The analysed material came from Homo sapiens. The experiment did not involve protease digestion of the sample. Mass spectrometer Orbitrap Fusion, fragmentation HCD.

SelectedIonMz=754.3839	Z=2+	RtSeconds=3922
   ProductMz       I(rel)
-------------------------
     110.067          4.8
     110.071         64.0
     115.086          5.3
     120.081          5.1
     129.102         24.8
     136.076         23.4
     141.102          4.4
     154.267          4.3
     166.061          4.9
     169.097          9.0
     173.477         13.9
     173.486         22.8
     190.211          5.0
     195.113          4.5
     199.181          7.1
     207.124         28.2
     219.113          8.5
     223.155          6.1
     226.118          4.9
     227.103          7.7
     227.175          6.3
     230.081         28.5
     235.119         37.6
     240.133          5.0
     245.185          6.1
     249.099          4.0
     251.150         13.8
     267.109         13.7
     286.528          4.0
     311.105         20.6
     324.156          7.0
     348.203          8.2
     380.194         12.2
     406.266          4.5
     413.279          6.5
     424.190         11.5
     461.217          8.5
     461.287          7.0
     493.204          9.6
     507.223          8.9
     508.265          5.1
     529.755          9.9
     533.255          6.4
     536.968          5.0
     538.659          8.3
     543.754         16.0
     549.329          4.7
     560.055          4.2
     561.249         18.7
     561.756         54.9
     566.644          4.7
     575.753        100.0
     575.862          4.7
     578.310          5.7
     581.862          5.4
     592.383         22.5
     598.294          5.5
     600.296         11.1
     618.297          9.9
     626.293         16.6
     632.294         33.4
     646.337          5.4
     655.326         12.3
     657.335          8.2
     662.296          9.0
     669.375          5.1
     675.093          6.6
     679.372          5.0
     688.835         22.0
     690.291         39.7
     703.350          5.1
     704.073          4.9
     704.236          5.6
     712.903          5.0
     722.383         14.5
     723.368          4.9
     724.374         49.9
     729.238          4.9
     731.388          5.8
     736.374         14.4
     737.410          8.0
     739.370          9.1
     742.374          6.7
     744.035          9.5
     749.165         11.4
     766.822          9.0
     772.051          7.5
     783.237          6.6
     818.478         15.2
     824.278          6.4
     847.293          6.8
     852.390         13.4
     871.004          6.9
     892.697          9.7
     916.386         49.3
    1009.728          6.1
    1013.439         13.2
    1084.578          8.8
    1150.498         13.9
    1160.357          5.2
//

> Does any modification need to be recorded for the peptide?
Affirmative: oxidation on M2.

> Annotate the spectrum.
b9(2+) 575.753
imm. H 110.071
b7 916.386
b5 690.291
b10(2+) 632.294
imm. Y 136.076
y5 592.383
b11(2+) 688.835
b2 311.105
b4 561.249
b5-CH4SO 626.293
y7 818.478
precursor-CH4SO(2+) 722.383
b9 1150.498
b7-CH4SO 852.390
b8 1013.439
internal-IHE 380.194
b3 424.190
internal-HEPE 493.204
a5 662.296
b8(2+) 507.223
y9 1084.578
internal-PEPH 461.217
internal-PHI 348.203
internal-PHIL 461.287
internal-PEP 324.156
a4 533.255
y2-H2O 227.175
y2 245.185

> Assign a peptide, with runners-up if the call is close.
* YM[Oxidation]IHEPEPHILL (prob. 0.99)

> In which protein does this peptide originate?
Cyclin-dependent kinases regulatory subunit 1 (CKS1B, P61024), residues 57 to 68 (not unique: other genes encoding it, 1).

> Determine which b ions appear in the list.
b2, b3, b4, b5, b7, b8, b9, b10 and b11.